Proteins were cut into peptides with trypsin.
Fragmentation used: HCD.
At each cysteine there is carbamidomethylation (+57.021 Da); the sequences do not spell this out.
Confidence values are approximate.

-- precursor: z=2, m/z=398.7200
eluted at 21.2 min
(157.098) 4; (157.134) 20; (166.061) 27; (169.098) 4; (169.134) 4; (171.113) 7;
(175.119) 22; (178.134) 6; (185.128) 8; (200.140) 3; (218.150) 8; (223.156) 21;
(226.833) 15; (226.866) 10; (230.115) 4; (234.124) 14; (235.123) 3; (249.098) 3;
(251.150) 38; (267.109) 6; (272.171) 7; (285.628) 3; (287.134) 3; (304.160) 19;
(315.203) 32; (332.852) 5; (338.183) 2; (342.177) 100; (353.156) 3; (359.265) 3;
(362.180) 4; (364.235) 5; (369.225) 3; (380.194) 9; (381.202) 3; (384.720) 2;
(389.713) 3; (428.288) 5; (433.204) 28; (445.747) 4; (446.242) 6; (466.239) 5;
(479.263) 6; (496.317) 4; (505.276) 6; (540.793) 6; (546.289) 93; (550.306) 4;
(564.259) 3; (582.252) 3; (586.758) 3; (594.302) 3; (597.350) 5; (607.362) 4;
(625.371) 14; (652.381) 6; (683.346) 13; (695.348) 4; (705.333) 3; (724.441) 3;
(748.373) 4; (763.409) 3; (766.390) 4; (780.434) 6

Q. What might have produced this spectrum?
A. {"IHLDGNK": "probable"}

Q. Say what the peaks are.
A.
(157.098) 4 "n/a"; (157.134) 20 "n/a"; (166.061) 27 "n/a"; (169.098) 4 "n/a"; (169.134) 4 "n/a"; (171.113) 7 "n/a";
(175.119) 22 "n/a"; (178.134) 6 "n/a"; (185.128) 8 "n/a"; (200.140) 3 "n/a"; (218.150) 8 "n/a"; (223.156) 21 "a2";
(226.833) 15 "n/a"; (226.866) 10 "n/a"; (230.115) 4 "n/a"; (234.124) 14 "n/a"; (235.123) 3 "n/a"; (249.098) 3 "n/a";
(251.150) 38 "b2"; (267.109) 6 "n/a"; (272.171) 7 "n/a"; (285.628) 3 "n/a"; (287.134) 3 "n/a"; (304.160) 19 "n/a";
(315.203) 32 "n/a"; (332.852) 5 "n/a"; (338.183) 2 "n/a"; (342.177) 100 "y6^2"; (353.156) 3 "n/a"; (359.265) 3 "n/a";
(362.180) 4 "n/a"; (364.235) 5 "b3"; (369.225) 3 "n/a"; (380.194) 9 "n/a"; (381.202) 3 "n/a"; (384.720) 2 "n/a";
(389.713) 3 "precursor-H2O^2"; (428.288) 5 "n/a"; (433.204) 28 "y4"; (445.747) 4 "n/a"; (446.242) 6 "n/a"; (466.239) 5 "n/a";
(479.263) 6 "b4"; (496.317) 4 "n/a"; (505.276) 6 "n/a"; (540.793) 6 "n/a"; (546.289) 93 "y5"; (550.306) 4 "n/a";
(564.259) 3 "n/a"; (582.252) 3 "n/a"; (586.758) 3 "n/a"; (594.302) 3 "n/a"; (597.350) 5 "n/a"; (607.362) 4 "n/a";
(625.371) 14 "n/a"; (652.381) 6 "n/a"; (683.346) 13 "y6"; (695.348) 4 "n/a"; (705.333) 3 "n/a"; (724.441) 3 "n/a";
(748.373) 4 "n/a"; (763.409) 3 "n/a"; (766.390) 4 "n/a"; (780.434) 6 "n/a"
Probably mixed in: LATQQSHIPAK, 3+, precursor 398.56. Ions: 185.128 -> b2, 218.150 -> y2, 315.203 -> y3, 428.288 -> y4, 652.381 -> y6, 766.390 -> b7, 780.434 -> y7